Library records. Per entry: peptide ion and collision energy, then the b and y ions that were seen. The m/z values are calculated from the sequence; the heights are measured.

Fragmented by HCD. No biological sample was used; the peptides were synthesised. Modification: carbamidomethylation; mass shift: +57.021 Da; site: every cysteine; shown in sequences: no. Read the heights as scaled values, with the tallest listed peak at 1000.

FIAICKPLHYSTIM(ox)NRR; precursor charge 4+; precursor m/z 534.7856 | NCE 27
[175.119,16] y1
[261.160,121] b2
[332.197,41] b3
[398.533,12] y9+++
[447.235,13] y7++
[468.579,8] y11+++
[511.277,24] y12+++
[528.766,30] y8++
[564.620,160] y13+++
[564.626,160] b14+++
[597.296,12] y9++
[602.315,121] y14+++
[602.641,96] b15+++
[622.336,6] b10++
[625.994,1000] y15+++
[663.689,84] y16+++
[702.364,216] y11++
[705.382,5] y5
[766.412,46] y12++
[806.430,6] y6
[846.427,88] y13++
[846.436,88] b14++
[902.969,6] y14++

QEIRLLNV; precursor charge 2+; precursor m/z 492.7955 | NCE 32
[118.086,412] y1
[232.129,554] y2
[258.108,191] b2
[264.150,30] b4++
[320.692,54] b5++
[345.213,37] y3
[371.193,47] b3
[377.235,55] b6++
[434.256,978] b7++
[458.297,9] y4
[527.294,137] b4
[614.398,369] y5
[640.378,229] b5
[727.482,1000] y6
[753.462,448] b6
[856.525,346] y7
[867.505,291] b7

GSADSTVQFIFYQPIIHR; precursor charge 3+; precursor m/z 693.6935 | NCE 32
[145.061,218] b2
[175.119,115] y1
[216.098,81] b3
[312.178,139] y2
[318.203,123] y5++
[331.125,123] b4
[418.157,28] b5
[425.262,122] y3
[537.298,36] y8++
[538.346,72] y4
[593.840,25] y9++
[635.399,1000] y5
[667.374,53] y10++
[731.404,46] y11++
[763.457,273] y6
[780.938,38] y12++
[831.462,21] y13++
[874.978,27] y14++
[893.400,47] b9
[926.521,313] y7
[932.491,31] y15++
[968.010,24] y16++
[1006.484,40] b10
[1073.589,480] y8
[1186.673,203] y9
[1333.742,141] y10
[1461.800,70] y11

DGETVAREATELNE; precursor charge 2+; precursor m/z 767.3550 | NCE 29
[148.060,159] y1
[173.056,105] b2
[262.103,709] y2
[302.098,217] b3
[375.187,153] y3
[403.146,156] b4
[429.701,19] b8++
[465.220,37] b9++
[502.214,50] b5
[504.230,28] y4
[515.744,56] b10++
[573.251,29] b6
[580.265,99] b11++
[605.278,40] y5
[636.807,24] b12++
[676.315,27] y6
[729.353,132] b7
[858.395,160] b8
[929.432,363] b9
[961.458,81] y8
[1030.480,279] b10
[1032.496,195] y9
[1131.564,134] y10
[1159.523,1000] b11
[1232.612,56] y11
[1272.607,490] b12
[1386.650,31] b13

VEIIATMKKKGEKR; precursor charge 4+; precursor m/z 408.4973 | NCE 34
[175.119,1000] y1
[229.118,177] b2
[303.214,248] y2
[309.190,30] y5++
[342.202,133] b3
[369.222,52] y9+++
[392.901,87] y10+++
[430.596,43] y11+++
[432.257,185] y3
[437.285,92] y7++
[489.278,280] y4
[502.805,155] y8++
[553.329,336] y9++
[588.848,817] y10++
[617.373,216] y5
[645.390,415] y11++
[745.468,263] y6
[873.563,94] y7
[1004.603,44] y8

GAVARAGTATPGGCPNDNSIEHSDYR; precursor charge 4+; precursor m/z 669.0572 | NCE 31
[129.066,29] b2
[175.119,55] y1
[228.134,28] b3
[299.171,12] b4
[338.182,696] y2
[339.154,22] y5++
[342.693,15] b8++
[378.212,50] b9++
[403.675,23] y6++
[428.735,64] b10++
[453.209,29] y3
[455.272,49] b5
[460.217,16] y7++
[482.880,62] y12+++
[503.733,23] y8++
[526.310,26] b6
[536.223,33] y13+++
[540.241,127] y4
[555.230,15] y14+++
[560.755,48] y9++
[583.331,47] b7
[606.588,1000] y16+++
[614.299,19] b14++
[618.268,49] y10++
[640.271,66] y17+++
[675.289,34] y11++
[677.300,161] y5
[684.379,103] b8
[723.816,588] y12++
[755.416,400] b9
[803.831,58] y13++
[806.343,195] y6
[816.032,21] y23+++
[832.342,90] y14++
[856.464,755] b10
[860.853,220] y15++
[909.379,843] y16++
[919.427,72] y7
[1006.459,59] y8
[1067.559,22] b13
[1120.502,65] y9
[1227.590,19] b14
[1235.529,24] y10
[1446.624,74] y12